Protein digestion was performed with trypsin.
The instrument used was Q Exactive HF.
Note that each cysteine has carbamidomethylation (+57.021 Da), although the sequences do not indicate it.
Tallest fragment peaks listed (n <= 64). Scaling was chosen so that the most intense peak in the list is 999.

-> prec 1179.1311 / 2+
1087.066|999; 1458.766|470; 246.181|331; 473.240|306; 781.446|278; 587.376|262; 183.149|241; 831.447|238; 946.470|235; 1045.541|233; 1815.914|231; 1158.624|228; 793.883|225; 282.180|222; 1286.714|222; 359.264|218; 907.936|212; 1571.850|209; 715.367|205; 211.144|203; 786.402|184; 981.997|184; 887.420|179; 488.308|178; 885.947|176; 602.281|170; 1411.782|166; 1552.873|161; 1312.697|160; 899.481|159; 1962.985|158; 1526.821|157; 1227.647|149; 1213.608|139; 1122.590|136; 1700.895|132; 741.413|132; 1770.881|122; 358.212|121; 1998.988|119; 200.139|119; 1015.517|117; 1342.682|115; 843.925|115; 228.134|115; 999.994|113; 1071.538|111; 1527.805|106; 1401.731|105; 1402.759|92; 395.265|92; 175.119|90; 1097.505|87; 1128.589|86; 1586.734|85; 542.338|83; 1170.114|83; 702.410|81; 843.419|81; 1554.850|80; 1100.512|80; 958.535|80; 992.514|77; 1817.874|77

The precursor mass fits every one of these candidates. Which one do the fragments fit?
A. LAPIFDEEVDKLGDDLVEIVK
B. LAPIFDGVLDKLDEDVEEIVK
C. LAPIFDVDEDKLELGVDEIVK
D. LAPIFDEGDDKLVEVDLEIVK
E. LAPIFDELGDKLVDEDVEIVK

E

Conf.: 99%
Annotated peaks: 1087.066 = y19++, 1458.766 = y13, 246.181 = y2, 473.240 = internal PIFD, 587.376 = y5, 183.149 = internal PI-CO, 831.447 = y7, 946.470 = y8, 1045.541 = y9, 1815.914 = y16, 1158.624 = y10, 282.180 = b3, 1286.714 = y11, 359.264 = y3, 1571.850 = y14, 715.367 = internal PIFDEL, 211.144 = internal PI, 786.402 = b7, 981.997 = y17++, 488.308 = y4, 885.947 = b16++, 602.281 = internal PIFDE, 1411.782 = b13, 899.481 = b8, 1962.985 = y17, 1526.821 = b14, 1122.590 = y20++, 1700.895 = y15, 1770.881 = b16, 358.212 = internal PIF, 1998.988 = b18, 999.994 = b18++, 1071.538 = b10, 1401.731 = y12, 395.265 = b4, 542.338 = b5, 1170.114 = p-H2O++, 702.410 = y6